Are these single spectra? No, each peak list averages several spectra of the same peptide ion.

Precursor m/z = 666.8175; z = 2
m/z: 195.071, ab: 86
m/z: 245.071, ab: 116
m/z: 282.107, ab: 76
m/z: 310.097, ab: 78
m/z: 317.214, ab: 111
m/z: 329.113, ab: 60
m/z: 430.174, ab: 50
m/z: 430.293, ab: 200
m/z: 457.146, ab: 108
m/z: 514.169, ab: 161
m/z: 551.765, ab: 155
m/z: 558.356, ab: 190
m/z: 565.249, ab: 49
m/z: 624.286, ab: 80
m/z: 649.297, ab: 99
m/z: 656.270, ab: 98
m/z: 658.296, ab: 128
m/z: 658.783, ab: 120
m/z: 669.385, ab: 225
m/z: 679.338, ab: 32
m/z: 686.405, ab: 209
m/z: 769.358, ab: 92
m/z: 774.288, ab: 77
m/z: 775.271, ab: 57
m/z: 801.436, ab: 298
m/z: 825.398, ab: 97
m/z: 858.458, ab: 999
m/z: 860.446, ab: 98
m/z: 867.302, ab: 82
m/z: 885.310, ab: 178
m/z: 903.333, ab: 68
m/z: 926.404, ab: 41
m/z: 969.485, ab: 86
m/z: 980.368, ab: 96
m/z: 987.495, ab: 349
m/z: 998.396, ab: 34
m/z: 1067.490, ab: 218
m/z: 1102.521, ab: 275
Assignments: y3 +VAK = 317.214, y4 +L = 430.293, y5 +Q = 558.356, y6 +Q = 686.405, y7 +D = 801.436, y8 +G = 858.458, y9 +E = 987.495, y10 +D = 1102.521, y10++ = 551.765, b7 = 775.271, b8 +Q = 903.333, y6-NH3 = 669.385, y9-H2O = 969.485, b4-H2O = 457.146, b5-H2O = 514.169, b8-H2O = 885.310, b9-H2O = 998.396, precursor-NH3++ = 658.296, int. DE = 245.071
Leading candidate: ETDEGDQQLVAK - high
PTMs: none
Formula: C54H89N15O24
Monoisotopic mass: 1331.6205 Da
Intensity explained: 71%
Cleavages seen: 8 of 11

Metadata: The biological source of the sample is Zea mays. Dissociation method: CID.